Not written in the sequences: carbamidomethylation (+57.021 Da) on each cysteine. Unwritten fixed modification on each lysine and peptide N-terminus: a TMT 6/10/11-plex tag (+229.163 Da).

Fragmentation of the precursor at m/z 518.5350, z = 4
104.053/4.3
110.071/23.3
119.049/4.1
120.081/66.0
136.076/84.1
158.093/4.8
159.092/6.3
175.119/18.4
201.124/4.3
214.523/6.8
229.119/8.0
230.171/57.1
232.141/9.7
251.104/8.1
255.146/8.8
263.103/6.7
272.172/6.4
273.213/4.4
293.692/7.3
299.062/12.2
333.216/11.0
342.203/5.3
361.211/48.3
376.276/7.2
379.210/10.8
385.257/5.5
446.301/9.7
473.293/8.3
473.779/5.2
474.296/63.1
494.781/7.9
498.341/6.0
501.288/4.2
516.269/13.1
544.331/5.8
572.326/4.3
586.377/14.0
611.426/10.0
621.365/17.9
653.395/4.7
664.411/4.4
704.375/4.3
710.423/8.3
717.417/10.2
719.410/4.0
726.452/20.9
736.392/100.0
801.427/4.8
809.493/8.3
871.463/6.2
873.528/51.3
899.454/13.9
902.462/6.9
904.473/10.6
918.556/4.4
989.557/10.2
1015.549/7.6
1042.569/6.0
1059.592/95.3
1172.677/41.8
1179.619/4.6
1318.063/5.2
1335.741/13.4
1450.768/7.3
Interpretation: MLFDYLADKHGFR
Probability: 99%
Other possibilities: none close
Formula: C91[13C]8H149N21[15N]2O23S
Theoretical neutral mass: 2070.1126 Da
Error: -0.8 ppm
Backbone bonds with an ion: 11 of 12
Protein's organism: Homo sapiens
Measured neutral mass: 2070.111 Da
What each peak is:
y1 +R 175.119
y3 +GF 379.210
y4 +H 516.269
y5 +K 873.528
y6++ +D 494.781
y7 +A 1059.592
y8 +L 1172.677
y9 +Y 1335.741
y10 +D 1450.768
b1 +M 361.211
b2 +L 474.296
b3 +F 621.365
b4 +D 736.392
b5 +Y 899.454
y1-NH3 158.093
y7-NH3 1042.569
a1 333.216
a2 446.301
a5 871.463
int. FD 263.103
int. DK 473.293
int. ADK 544.331
imm(M) 104.053
imm(H) 110.071
imm(F) 120.081
imm(Y) 136.076
intact tag 230.171

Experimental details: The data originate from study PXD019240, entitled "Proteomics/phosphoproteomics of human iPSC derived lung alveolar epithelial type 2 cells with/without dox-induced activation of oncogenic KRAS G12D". Source species: Homo sapiens. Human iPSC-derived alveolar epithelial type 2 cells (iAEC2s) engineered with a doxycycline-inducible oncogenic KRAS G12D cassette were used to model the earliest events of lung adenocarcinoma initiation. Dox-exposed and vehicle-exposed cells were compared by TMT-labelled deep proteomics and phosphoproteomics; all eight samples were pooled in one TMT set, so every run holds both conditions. The sample: strain: iPSC line with NKX2-1 GFP and SFTPC tdTomato reporters; material: iPSC-derived alveolar epithelial type 2 cells; genotype: doxycycline-inducible KRAS G12D in AAVS1; extract: whole proteome; tmt mix: doxycycline vs vehicle. The enzyme used for digestion was trypsin. The instrument used was Q Exactive HF-X. The peak lists were processed by MaxQuant, which moves fragments of known charge to their 1+ m/z.